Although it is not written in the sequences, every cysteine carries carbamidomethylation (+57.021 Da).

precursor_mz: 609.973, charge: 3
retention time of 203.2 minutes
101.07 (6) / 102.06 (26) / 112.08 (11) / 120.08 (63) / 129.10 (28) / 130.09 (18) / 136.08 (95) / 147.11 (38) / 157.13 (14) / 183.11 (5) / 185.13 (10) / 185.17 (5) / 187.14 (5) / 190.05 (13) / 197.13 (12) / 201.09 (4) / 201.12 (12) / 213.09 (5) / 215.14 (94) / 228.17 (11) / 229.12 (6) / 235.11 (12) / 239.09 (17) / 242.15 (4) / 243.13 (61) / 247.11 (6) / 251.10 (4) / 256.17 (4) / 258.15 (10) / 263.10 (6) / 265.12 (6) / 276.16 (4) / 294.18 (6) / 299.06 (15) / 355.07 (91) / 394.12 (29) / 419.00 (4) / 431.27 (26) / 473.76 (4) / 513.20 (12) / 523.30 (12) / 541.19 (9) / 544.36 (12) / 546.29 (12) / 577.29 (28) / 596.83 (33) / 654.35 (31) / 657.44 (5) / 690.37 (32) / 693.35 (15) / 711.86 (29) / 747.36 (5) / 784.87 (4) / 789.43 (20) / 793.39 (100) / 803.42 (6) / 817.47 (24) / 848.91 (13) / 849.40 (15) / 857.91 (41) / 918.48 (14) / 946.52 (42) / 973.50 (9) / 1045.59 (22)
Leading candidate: IEYDDFVECLLRQK
Assignment confidence: high, 99%
Modifications: only the fixed ones
Chemical formula: C81H126N20O26S
Theoretical neutral mass: 1826.8873 Da
Backbone bonds with an ion: 12 of 13
Precursor neutral mass: 1826.897 Da
Residues whose order the peaks leave open: R12-Q13
Matched peaks: 147.11 [y1+], 431.27 [y3+], 544.36 [y4+], 657.44 [y5+], 817.47 [y6+], 946.52 [y7+], 473.76 [y7++], 1045.59 [y8+], 523.30 [y8++], 596.83 [y9++], 654.35 [y10++], 711.86 [y11++], 793.39 [y12++], 857.91 [y13++], 243.13 [b2+], 129.10 [y1-H2O+], 130.09 [y1-NH3+], 258.15 [y2-NH3+], 784.87 [y12-NH3++], 848.91 [y13-H2O++], 849.40 [y13-NH3++], 215.14 [a2+], 201.12 [VE-CO internal], 229.12 [VE internal], 235.11 [DF-CO internal], 263.10 [DF internal], 394.12 [YDD internal], 541.19 [YDDF internal], 101.07 [immonium Q], 102.06 [immonium E], 120.08 [immonium F], 136.08 [immonium Y]

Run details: Origin (species): Homo sapiens. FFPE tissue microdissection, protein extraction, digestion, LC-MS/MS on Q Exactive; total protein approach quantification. Sample conditions: material: colorectal tissue, microdissected cells (FFPE); clinical group: adenoma. The proteins were cleaved with trypsin. The peptide ions were fragmented by HCD.